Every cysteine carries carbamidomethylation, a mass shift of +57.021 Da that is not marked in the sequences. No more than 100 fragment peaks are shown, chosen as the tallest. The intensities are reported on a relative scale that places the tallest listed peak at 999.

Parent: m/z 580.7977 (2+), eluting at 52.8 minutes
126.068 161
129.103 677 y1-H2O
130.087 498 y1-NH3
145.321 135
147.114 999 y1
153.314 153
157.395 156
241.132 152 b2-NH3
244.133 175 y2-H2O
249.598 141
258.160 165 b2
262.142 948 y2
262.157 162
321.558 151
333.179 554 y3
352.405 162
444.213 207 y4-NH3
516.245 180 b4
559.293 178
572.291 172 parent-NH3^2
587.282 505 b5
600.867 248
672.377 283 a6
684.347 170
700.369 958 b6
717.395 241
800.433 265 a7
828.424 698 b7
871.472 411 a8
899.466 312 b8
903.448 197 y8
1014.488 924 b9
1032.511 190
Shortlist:
1) TREEALQADK 99%
Bond coverage: 7 of 9
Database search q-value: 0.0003
Precursor neutral mass: 1159.581 Da
Residues whose order the peaks leave open: T1-R2

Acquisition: Protein cleavage by trypsin. Precursors were fragmented using HCD; instrument: Orbitrap Exploris 480.